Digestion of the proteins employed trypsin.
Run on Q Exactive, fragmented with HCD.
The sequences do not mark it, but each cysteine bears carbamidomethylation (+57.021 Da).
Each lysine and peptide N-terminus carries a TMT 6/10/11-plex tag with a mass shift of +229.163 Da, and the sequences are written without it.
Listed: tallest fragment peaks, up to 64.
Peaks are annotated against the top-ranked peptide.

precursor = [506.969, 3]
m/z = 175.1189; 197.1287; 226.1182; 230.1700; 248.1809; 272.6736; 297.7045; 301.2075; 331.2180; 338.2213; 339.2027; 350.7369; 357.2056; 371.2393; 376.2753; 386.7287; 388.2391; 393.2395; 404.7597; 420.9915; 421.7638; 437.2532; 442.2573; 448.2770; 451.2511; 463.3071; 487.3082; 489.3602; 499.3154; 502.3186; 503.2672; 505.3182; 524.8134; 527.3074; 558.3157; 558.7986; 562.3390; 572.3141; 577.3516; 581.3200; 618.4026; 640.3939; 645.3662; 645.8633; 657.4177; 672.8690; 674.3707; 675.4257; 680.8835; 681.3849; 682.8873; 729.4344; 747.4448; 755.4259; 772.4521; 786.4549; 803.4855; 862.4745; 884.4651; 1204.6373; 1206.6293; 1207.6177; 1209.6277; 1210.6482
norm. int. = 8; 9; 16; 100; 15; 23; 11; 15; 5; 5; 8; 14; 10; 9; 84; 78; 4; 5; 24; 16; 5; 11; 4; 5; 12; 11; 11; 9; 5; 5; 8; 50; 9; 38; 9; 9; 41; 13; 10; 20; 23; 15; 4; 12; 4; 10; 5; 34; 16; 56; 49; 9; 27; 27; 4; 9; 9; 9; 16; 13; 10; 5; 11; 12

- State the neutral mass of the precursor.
  Evaluating 3 × (m/z − 1.00728) gives 1517.885 Da.

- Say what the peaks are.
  {"376.2753": "y1 +K", "505.3182": "y2 +E", "618.4026": "y3 +L", "747.4448": "y4 +E", "862.4745": "y5 +D", "331.2180": "b1 +T", "388.2391": "b2 +G", "272.6736": "b3^2+ +R", "657.4177": "b4 +L", "772.4521": "b5 +D", "386.7287": "b5^2+", "451.2511": "b6^2+ +E", "572.3141": "b8^2+ +LE", "487.3082": "y2-H2O", "729.4344": "y4-H2O", "640.3939": "b4-NH3", "755.4259": "b5-NH3", "884.4651": "b6-NH3", "230.1700": "whole tag"}

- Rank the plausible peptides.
  TGRLDELEK
Probability: 99%